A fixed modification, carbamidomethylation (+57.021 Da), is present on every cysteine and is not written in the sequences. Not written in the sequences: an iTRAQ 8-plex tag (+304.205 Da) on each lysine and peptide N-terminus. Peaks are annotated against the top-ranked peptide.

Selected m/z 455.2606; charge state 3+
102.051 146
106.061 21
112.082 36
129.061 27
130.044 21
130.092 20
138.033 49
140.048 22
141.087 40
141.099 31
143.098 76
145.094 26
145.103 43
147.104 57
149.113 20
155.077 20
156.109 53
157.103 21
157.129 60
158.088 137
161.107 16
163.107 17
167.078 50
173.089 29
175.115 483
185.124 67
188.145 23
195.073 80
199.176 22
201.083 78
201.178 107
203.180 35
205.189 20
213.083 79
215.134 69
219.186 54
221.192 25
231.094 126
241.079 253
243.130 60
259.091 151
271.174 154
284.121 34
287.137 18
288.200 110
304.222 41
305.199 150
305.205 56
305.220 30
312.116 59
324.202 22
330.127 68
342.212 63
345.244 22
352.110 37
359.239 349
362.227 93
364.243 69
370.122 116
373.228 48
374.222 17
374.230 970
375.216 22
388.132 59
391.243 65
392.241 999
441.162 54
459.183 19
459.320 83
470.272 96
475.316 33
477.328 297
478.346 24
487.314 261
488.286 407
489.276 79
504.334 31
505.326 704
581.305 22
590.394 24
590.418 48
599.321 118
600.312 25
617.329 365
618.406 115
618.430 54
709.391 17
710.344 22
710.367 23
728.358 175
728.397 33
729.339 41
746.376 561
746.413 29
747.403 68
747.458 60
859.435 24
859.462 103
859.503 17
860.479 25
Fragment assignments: [(288.200, "y2 +IR"), (359.239, "y3 +A"), (488.286, "y4 +E"), (617.329, "y5 +E"), (746.376, "y6 +E"), (859.462, "y7 +L"), (392.241, "b1 +S"), (505.326, "b2 +L"), (618.406, "b3 +L"), (747.458, "b4 +E"), (271.174, "y2-NH3"), (342.212, "y3-NH3"), (470.272, "y4-H2O"), (599.321, "y5-H2O"), (728.358, "y6-H2O"), (729.339, "y6-NH3"), (487.314, "b2-H2O"), (364.243, "a1"), (477.328, "a2"), (590.418, "a3"), (259.091, "internal EE"), (330.127, "internal EEA"), (370.122, "internal EEE-H2O"), (388.132, "internal EEE")]
First choice: SLLEEEAIR (0.99)
Modifications: only the fixed ones | Error: -4.5 ppm | Matched intensity: 52% | Backbone bonds with an ion: 7 of 8 | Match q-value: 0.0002 | Source protein: Catalase (Ahy_A08g037744, A0A445BRP0) | Protein positions: 234-242 | Observed mass: 1362.760 Da | Order not fixed by the main ion series: I8-R9

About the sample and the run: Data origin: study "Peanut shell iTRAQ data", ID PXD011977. The sample comes from Arachis hypogaea. The protease used was trypsin. Instrument used: TripleTOF 5600.